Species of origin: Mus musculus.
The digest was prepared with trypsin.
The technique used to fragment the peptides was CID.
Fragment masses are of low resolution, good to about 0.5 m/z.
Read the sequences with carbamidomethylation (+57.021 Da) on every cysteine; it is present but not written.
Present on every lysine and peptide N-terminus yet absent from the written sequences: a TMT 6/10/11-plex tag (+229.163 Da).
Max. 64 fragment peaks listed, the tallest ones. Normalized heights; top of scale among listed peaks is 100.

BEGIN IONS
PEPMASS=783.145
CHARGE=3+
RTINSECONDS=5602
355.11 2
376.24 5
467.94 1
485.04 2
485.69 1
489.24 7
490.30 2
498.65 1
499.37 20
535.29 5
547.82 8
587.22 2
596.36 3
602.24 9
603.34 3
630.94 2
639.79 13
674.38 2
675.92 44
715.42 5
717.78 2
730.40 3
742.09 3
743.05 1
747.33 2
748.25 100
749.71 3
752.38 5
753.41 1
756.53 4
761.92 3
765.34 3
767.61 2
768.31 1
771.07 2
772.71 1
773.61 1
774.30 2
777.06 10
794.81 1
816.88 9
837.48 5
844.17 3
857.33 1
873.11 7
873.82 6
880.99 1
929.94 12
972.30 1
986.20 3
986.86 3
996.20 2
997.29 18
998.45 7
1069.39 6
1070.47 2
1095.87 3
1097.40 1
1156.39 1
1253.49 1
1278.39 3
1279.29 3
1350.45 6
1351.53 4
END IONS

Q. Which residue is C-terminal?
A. It is lysine (K).

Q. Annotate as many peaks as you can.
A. y1+ at 376.24, y2+ at 489.24, y2+ M+1 at 490.30, b5++ at 499.37, y7++ at 535.29, b6++ at 547.82, b7++ at 596.36, y3+ at 602.24, y3+ M+1 at 603.34, b8++ at 639.79, b2+ at 674.38, y10++ at 675.92, y4+ at 715.42, b10++ at 752.38, precursor-H2O+++ at 777.06, b11++ at 816.88, y13++ at 837.48, b13++ at 929.94, b5+ at 997.29, b5+ M+1 at 998.45, y7+ at 1069.39, y7+ M+1 at 1070.47, b8+ at 1278.39, b8+ M+1 at 1279.29, y10+ at 1350.45, y10+ M+1 at 1351.53

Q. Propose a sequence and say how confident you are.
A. KSPPEPPSPQEILIK
Certainty: near certain
Other candidates: none close

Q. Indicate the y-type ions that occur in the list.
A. y1, y2, y3, y4, y7, y10 and y13.

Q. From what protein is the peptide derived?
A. Protein FAM171A2 (Fam171a2, A2A699), residues 30 to 44.

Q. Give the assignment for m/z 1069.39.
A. Peak at m/z 1069.39, assigned y7+: the last 7 residues (PQEILIK), charge 1+.

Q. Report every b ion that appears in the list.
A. b2, b5, b6, b7, b8, b10, b11 and b13.